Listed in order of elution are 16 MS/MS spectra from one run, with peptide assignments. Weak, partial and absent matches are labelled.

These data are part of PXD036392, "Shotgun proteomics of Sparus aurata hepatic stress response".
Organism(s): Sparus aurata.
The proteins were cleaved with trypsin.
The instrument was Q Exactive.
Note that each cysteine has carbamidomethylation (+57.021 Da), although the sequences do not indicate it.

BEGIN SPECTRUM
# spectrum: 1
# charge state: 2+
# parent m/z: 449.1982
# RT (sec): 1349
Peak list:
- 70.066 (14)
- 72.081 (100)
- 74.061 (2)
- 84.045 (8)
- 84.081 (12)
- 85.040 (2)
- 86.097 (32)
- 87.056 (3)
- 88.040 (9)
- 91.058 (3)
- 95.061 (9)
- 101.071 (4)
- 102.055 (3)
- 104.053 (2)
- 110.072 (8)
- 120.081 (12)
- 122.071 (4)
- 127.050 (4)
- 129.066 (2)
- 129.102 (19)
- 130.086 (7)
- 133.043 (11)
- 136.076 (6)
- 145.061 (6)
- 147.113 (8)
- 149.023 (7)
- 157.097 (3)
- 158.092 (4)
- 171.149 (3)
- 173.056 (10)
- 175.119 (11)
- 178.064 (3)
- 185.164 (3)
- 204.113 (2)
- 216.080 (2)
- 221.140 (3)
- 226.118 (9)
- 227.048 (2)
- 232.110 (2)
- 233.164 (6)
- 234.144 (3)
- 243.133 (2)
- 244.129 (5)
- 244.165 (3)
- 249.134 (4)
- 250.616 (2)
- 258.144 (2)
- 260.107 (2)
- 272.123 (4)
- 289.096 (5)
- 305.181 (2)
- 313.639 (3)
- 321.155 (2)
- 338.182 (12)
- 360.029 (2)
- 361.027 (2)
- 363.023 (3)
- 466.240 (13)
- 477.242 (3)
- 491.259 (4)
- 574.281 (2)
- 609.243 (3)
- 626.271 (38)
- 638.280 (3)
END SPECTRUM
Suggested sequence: DGVCQYR
Estimated confidence: 95%
Other contenders: n/a
Elemental formula: C36H56N12O13S
Matched intensity: 58%
Cleavages seen: 5 of 6
Protein's organism: Sparus aurata
Fragment ions:
72.081 → immonium V
84.045 → immonium Q-NH3
88.040 → a1
101.071 → immonium Q
129.102 → internal GV-CO
133.043 → immonium C(cam)
136.076 → immonium Y
145.061 → a2
157.097 → internal GV
158.092 → y1-NH3
173.056 → b2
175.119 → y1
232.110 → internal VC-CO
244.129 → a3
260.107 → internal VC
272.123 → b3
289.096 → internal CQ
313.639 → y4^2
321.155 → y2-NH3
338.182 → y2
466.240 → y3
609.243 → y4-NH3
626.271 → y4

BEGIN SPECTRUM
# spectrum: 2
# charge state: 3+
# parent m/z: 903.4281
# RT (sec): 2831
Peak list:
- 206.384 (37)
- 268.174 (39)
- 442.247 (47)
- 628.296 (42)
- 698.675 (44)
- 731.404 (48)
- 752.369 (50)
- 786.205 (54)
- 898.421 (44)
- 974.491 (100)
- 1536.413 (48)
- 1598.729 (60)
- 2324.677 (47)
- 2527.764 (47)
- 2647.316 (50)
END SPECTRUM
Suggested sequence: RFYEGVNGPSTQSSSHAGDQELVSR
Estimated confidence: 60%
Other contenders: n/a
Fragment ions:
731.404 → y6
752.369 → b6
974.491 → y9

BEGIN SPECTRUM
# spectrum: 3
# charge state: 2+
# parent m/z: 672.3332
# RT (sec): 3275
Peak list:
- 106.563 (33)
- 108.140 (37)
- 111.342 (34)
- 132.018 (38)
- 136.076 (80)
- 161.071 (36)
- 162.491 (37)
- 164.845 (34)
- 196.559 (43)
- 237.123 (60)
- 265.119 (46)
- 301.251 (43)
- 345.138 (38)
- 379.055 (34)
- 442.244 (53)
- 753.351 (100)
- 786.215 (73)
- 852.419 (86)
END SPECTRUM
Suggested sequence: TYNIVYEQASR
Estimated confidence: 90%
Other contenders: n/a
Elemental formula: C59H90N16O20
Matched intensity: 41%
Cleavages seen: 3 of 10
Fragment ions:
136.076 → immonium Y
237.123 → a2
265.119 → b2
753.351 → y6
852.419 → y7

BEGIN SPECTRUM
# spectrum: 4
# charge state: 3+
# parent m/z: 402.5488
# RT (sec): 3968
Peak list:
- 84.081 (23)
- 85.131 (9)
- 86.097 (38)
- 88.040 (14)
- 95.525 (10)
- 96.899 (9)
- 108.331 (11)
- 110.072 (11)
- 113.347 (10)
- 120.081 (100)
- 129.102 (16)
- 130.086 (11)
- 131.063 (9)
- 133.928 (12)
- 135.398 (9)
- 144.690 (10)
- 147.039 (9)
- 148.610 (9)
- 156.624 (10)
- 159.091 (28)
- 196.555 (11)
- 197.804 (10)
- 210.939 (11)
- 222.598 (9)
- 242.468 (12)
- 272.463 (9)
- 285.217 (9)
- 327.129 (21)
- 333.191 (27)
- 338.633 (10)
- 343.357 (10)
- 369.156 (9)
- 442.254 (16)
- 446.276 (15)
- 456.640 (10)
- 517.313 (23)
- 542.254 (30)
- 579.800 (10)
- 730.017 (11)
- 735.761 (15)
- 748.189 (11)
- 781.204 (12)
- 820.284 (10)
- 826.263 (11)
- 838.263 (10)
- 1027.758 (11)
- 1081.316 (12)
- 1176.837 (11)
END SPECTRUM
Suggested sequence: KSPNDFALWK
Estimated confidence: 90%
Other contenders: n/a
Elemental formula: C57H84N14O15
Matched intensity: 48%
Cleavages seen: 4 of 9
Protein's organism: Sparus aurata
Fragment ions:
84.081 → immonium K-NH3
86.097 → immonium L/I
88.040 → immonium D
120.081 → immonium F
129.102 → y1-H2O
130.086 → y1-NH3
159.091 → immonium W
327.129 → internal PND
333.191 → y2
446.276 → y3
517.313 → y4
542.254 → b5

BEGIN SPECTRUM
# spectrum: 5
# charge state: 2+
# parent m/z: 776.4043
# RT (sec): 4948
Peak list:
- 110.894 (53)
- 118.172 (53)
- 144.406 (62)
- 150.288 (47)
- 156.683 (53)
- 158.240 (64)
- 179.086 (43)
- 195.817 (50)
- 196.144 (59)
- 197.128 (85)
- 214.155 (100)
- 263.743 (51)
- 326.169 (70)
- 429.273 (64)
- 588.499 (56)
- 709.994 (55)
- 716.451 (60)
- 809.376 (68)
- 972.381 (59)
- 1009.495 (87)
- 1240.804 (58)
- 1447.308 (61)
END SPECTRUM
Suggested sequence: QITSISIGSAEGFNK
Estimated confidence: 60%
Other contenders: n/a
Fragment ions:
214.155 → a2
326.169 → b3-NH3
809.376 → y8
1009.495 → y10

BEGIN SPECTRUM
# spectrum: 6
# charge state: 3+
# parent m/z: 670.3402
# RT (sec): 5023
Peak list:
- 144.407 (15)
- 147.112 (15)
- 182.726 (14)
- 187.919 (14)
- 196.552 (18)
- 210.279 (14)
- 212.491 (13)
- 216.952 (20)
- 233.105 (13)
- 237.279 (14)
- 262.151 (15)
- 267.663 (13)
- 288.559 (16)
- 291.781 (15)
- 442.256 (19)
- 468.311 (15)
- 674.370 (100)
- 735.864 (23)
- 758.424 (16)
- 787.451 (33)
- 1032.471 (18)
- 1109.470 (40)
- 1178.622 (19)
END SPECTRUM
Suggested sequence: KDYLTGDNSDIIPTDTIK
Estimated confidence: 60%
Other contenders: n/a
Fragment ions:
147.112 → y1
442.256 → y8-NH3^2
674.370 → y6
787.451 → y7
1109.470 → b10

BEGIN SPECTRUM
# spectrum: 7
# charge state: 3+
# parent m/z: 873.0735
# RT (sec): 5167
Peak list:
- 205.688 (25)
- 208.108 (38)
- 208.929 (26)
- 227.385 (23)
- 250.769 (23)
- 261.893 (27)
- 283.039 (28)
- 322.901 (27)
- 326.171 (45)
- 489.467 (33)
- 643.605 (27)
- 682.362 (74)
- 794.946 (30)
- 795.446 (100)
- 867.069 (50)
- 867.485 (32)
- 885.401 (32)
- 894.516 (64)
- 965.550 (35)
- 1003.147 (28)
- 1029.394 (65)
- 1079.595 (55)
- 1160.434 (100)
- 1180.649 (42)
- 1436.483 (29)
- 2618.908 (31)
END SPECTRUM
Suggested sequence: QPSMTDRDDMPYTNAVIHEIQR
Estimated confidence: 90%
Other contenders: n/a
Elemental formula: C109H173N33O38S2
Matched intensity: 57%
Cleavages seen: 6 of 21
Protein's organism: Sparus aurata
Fragment ions:
208.108 → b2-H2O
682.362 → y5
795.446 → y6
867.069 → p-H2O^3
894.516 → y7
965.550 → y8
1029.394 → b9-NH3
1079.595 → y9
1160.434 → b10-NH3
1180.649 → y10

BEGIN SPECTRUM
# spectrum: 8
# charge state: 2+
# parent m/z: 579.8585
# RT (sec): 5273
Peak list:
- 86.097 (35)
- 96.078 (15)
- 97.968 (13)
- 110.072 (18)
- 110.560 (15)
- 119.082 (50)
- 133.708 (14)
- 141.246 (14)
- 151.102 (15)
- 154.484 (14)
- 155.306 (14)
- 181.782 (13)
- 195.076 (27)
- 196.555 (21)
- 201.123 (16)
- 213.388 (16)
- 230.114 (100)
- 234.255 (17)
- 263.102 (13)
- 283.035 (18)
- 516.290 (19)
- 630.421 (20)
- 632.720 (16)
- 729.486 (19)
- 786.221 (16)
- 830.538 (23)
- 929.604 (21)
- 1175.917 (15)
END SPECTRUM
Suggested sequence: TQVTVASVLLK
Estimated confidence: 90%
Other contenders: n/a
Elemental formula: C52H95N13O16
Matched intensity: 36%
Cleavages seen: 4 of 10
Protein's organism: Sparus aurata
Fragment ions:
86.097 → immonium L/I
230.114 → b2
630.421 → y6
729.486 → y7
830.538 → y8
929.604 → y9

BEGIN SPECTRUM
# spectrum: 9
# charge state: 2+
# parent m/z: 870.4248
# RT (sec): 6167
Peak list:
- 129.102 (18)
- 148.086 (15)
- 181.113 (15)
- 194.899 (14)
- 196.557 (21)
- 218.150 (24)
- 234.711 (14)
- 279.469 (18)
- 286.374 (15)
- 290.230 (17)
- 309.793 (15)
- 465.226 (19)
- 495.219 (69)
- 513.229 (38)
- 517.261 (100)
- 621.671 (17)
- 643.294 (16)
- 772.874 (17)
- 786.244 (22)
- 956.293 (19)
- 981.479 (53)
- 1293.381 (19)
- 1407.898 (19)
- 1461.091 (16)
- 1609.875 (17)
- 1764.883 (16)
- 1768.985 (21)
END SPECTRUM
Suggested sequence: [Gln->pyro-Glu]-QLSNSFVPMHVPSDAK
Estimated confidence: 90%
Other contenders: n/a
Elemental formula: C77H118N20O24S
Matched intensity: 48%
Cleavages seen: 4 of 15
Protein's organism: Sparus aurata
Fragment ions:
129.102 → y1-H2O
218.150 → y2
465.226 → internal VPMH
495.219 → b5-H2O
513.229 → b5
517.261 → y5
981.479 → y9

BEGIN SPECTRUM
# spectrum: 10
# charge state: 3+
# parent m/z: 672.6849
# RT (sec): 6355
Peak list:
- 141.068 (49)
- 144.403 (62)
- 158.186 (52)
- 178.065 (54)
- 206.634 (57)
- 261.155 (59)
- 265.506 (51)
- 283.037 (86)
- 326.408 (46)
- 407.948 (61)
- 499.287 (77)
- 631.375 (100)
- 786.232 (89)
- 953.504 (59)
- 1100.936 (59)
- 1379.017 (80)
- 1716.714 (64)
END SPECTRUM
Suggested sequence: KGDVVECQIDQLGSIINK
Estimated confidence: 60%
Other contenders: n/a
Fragment ions:
261.155 → y2
499.287 → b5
631.375 → y6

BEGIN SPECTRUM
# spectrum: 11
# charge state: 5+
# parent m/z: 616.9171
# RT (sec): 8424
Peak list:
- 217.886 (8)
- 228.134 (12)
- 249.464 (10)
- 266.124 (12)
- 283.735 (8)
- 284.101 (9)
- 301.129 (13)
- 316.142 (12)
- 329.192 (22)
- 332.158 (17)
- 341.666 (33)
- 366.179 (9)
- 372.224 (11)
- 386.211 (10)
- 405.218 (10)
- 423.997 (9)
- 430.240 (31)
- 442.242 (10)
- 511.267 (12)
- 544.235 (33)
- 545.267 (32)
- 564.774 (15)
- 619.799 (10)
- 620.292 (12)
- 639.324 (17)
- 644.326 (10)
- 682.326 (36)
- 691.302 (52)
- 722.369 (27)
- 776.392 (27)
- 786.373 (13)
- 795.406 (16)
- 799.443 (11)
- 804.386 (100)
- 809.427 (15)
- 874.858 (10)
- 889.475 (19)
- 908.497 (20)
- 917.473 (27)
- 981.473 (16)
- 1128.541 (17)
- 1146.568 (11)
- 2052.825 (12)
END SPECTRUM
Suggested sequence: EREEFLLPIYHQVAVQFADLHDTPGR
Estimated confidence: 90%
Other contenders: n/a
Elemental formula: C140H210N38O41
Matched intensity: 72%
Cleavages seen: 11 of 25
Protein's organism: Sparus aurata
Fragment ions:
228.134 → internal QV
266.124 → internal HQ
301.129 → internal YH
329.192 → y3
341.666 → y6^2
366.179 → internal DLH
430.240 → y4
511.267 → internal PIYH
544.235 → b4
545.267 → y5
564.774 → y10^2
619.799 → y11-H2O^2
620.292 → y11-NH3^2
639.324 → internal PIYHQ
682.326 → y6
691.302 → b5
776.392 → a6
786.373 → b6-H2O
795.406 → y7
804.386 → b6
889.475 → a7
917.473 → b7
981.473 → y9
1128.541 → y10

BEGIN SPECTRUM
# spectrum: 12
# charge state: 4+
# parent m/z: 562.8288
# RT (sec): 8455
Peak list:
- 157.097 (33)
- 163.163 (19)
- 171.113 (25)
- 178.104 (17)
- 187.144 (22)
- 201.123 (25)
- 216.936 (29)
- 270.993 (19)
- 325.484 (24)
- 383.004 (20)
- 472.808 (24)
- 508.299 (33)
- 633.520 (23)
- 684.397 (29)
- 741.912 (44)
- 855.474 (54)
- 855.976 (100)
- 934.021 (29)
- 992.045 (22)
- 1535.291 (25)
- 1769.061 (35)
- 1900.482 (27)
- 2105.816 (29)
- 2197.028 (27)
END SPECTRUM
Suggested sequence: LGLVGVNLDLNGVREWLKPR
Estimated confidence: 60%
Other contenders: n/a
Fragment ions:
171.113 → b2
684.397 → y11^2
741.912 → y12^2
855.474 → y14^2
855.976 → y14^2+i

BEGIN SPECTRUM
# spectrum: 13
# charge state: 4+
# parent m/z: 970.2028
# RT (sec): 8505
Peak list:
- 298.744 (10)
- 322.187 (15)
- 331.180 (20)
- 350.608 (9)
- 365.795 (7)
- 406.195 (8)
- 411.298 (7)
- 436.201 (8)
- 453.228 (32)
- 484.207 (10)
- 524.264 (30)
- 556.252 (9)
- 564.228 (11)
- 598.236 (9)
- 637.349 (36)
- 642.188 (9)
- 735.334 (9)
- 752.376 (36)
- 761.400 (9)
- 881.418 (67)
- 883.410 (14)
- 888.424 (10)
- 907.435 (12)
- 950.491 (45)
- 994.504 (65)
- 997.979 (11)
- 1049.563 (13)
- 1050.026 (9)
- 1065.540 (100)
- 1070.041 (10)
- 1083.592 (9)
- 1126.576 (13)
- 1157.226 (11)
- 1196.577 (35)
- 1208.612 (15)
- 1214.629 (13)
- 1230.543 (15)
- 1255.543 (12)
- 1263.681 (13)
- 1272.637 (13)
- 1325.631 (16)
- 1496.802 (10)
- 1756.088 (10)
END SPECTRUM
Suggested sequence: MGAVSQTNVNLVGSHCGVSIGEDGPSQMALEDLAMFR
Estimated confidence: 90%
Other contenders: n/a
Elemental formula: C161H261N47O56S4
Matched intensity: 57%
Cleavages seen: 11 of 36
Protein's organism: Sparus aurata
Fragment ions:
322.187 → y2
436.201 → y3-NH3
453.228 → y3
524.264 → y4
556.252 → b6-H2O
637.349 → y5
752.376 → y6
881.418 → y7
888.424 → b9
994.504 → y8
997.979 → b20-NH3^2
1065.540 → y9
1196.577 → y10
1214.629 → b12

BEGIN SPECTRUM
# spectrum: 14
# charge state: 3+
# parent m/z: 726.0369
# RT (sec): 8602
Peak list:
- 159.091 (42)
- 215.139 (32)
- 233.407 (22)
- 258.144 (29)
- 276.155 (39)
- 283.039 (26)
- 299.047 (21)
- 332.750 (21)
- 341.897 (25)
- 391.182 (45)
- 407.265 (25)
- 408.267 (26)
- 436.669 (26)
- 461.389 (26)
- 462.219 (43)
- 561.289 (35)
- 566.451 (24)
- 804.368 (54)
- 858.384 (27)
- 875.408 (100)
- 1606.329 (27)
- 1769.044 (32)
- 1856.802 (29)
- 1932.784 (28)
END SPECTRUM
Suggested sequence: LGITMSVLMGANIANEVADEK
Estimated confidence: 90%
Other contenders: n/a
Elemental formula: C92H158N24O32S2
Matched intensity: 50%
Cleavages seen: 6 of 20
Protein's organism: Sparus aurata
Fragment ions:
215.139 → internal IT
258.144 → y2-H2O
276.155 → y2
391.182 → y3
462.219 → y4
561.289 → y5
804.368 → y7
858.384 → y8-NH3
875.408 → y8

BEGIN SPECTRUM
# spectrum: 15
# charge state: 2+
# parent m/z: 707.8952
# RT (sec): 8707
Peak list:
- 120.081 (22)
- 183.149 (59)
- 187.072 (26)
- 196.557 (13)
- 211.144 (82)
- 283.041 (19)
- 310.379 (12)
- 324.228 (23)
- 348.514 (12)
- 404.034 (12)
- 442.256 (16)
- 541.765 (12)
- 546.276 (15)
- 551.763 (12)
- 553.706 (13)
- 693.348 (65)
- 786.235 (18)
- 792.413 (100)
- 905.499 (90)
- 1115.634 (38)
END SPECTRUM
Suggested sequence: EGLPLIVFANWR
Estimated confidence: 99%
Other contenders: n/a
Elemental formula: C68H103N17O16
Matched intensity: 79%
Cleavages seen: 6 of 11
Protein's organism: Sparus aurata
Fragment ions:
120.081 → immonium F
183.149 → internal LP-CO
187.072 → b2
211.144 → internal LP
324.228 → internal LPL
546.276 → y4
693.348 → y5
792.413 → y6
905.499 → y7
1115.634 → y9

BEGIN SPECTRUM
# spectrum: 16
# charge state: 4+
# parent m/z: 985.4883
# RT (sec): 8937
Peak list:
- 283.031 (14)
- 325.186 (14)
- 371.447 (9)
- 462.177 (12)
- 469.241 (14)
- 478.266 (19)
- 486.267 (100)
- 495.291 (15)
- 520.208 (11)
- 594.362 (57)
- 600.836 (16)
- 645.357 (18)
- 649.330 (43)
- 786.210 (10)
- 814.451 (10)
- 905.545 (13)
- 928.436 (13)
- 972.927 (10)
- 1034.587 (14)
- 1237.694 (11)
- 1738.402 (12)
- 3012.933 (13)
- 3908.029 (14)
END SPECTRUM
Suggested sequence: NPLGLVPTLETTAGEVIYESPITCDYLDEVYPQNK
Estimated confidence: 60%
Other contenders: n/a
Fragment ions:
325.186 → b3
469.241 → y4-NH3
478.266 → b5-NH3
486.267 → y4
495.291 → b5
594.362 → b6
649.330 → y5
905.545 → b9
1034.587 → b10